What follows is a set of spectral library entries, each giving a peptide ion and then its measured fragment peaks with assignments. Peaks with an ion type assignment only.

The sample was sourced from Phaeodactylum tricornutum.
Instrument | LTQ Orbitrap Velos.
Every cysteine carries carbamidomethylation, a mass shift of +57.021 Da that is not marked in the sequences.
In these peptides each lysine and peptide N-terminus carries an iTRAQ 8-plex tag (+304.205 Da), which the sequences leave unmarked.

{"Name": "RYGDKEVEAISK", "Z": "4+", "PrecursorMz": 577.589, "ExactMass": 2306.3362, "mz_values": [305.2163, 398.7145, 451.3138, 453.2571, 486.2808, 529.2952, 538.3459, 552.9742, 573.0850, 573.3376, 590.6677, 619.6787, 651.4307, 670.8699, 679.3831, 720.4121, 722.4619, 728.9205, 793.4395, 796.4172, 828.9584, 851.5092, 885.5023], "intensity_values": [5, 17, 28, 25, 18, 84, 100, 97, 24, 13, 34, 8, 19, 5, 11, 4, 15, 9, 43, 5, 57, 8, 11], "assignment": ["cleaved tag", "b4(2+)", "y1", "b6(3+)", "b7(3+)", "b8(3+)", "y2", "b9(3+)", "parent-H2O(4+)", "parent-NH3(4+)", "b10(3+)", "b11(3+)", "y3", "b6-NH3(2+)", "b6(2+)", "b7-NH3(2+)", "y4", "b7(2+)", "b8(2+)", "b4", "b9(2+)", "y5", "b10(2+)"]}
Confidence in the match: confident, 99%

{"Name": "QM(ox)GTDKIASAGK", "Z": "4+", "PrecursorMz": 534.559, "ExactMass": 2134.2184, "mz_values": [305.2154, 433.2672, 451.3143, 508.3368, 579.3751, 634.3462, 643.3527, 666.4059, 699.8962, 706.3998, 719.4276, 737.4448], "intensity_values": [16, 43, 32, 78, 23, 13, 100, 57, 27, 10, 11, 37], "assignment": ["cleaved tag", "b1", "y1", "y2", "y3", "b6-H2O(2+)", "b6(2+)", "y4", "b7(2+)", "int(GTDK)", "y5-H2O", "y5"]}
Confidence in the match: confident, 99%

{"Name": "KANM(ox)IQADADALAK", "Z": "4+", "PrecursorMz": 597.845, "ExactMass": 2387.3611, "mz_values": [187.0712, 302.0986, 305.2146, 369.2578, 404.7773, 451.3151, 461.7962, 522.3521, 535.3148, 591.8569, 635.4354, 655.8860, 691.4056, 706.4709, 748.9172, 784.4437, 841.9505, 877.4694], "intensity_values": [6, 5, 7, 6, 5, 71, 10, 86, 24, 27, 18, 34, 24, 6, 34, 6, 100, 48], "assignment": ["int(AD)", "int(DAD)", "cleaved tag", "b1(2+)", "b2(2+)", "y1", "b3(2+)", "y2", "b4(2+)", "b5(2+)", "y3", "b6(2+)", "b7(2+)", "y4", "b8(2+)", "b9(2+)", "b10(2+)", "b11(2+)"]}
Confidence in the match: confident, 99%

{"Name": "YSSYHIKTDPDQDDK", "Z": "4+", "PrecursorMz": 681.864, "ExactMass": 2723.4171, "mz_values": [110.0711, 136.0757, 305.2147, 451.3161, 468.2705, 471.7334, 496.6183, 511.2570, 528.2763, 530.3018, 566.3425, 568.6432, 624.3260, 639.3363, 639.6722, 642.3384, 649.3813, 677.6086, 677.8529, 720.3600, 762.4715, 777.4055, 787.3899, 792.4001, 805.4006, 809.4299, 835.4476, 852.4637, 891.9860, 924.4547, 942.4624, 958.5012, 959.0059, 1003.4924, 1021.5079, 1055.5450, 1237.5826], "intensity_values": [52, 15, 6, 26, 5, 52, 21, 15, 10, 5, 17, 100, 6, 16, 23, 14, 15, 9, 14, 5, 6, 8, 13, 11, 42, 13, 11, 26, 13, 5, 7, 5, 7, 5, 56, 4, 7], "assignment": ["imm. H", "imm. Y", "cleaved tag", "y1", "b1", "b5(2+)", "b7(3+)", "y6(2+)", "b6(2+)", "b8(3+)", "y2", "b9(3+)", "b3-H2O", "b11(3+)", "b11(3+) iso1", "b3", "int(KTD)", "parent-NH3(4+)", "parent-NH3(4+) iso1", "b13(3+)", "int(IKTD)", "a4", "b4-H2O", "y4-NH3", "b4", "y4", "y9(2+)", "b9(2+)", "y10(2+)", "y5", "b5", "b11(2+)", "b11(2+) iso1", "y6-H2O", "y6", "b6", "y8"]}
Confidence in the match: confident, 99%

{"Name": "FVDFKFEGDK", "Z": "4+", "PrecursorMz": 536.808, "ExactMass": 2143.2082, "mz_values": [102.0547, 215.1027, 249.1234, 277.1182, 305.2144, 424.2846, 451.3155, 452.2785, 551.3467, 566.3414, 580.3730, 623.3699, 666.3734, 695.3978, 696.9079, 734.3951, 752.4062, 785.4462, 797.4406, 813.4433, 899.4755], "intensity_values": [5, 5, 7, 8, 12, 4, 24, 39, 12, 7, 4, 100, 55, 5, 8, 7, 18, 3, 4, 6, 11], "assignment": ["imm. E", "int(VD)", "int(FE-CO)", "int(FE)", "cleaved tag", "a1", "y1", "b1", "b2", "y2", "int(FK)", "y3", "b3", "int(DFK)", "b6(2+)", "y4-H2O", "y4", "a4", "y8(2+)", "b4", "y5"]}
Confidence in the match: confident, 99%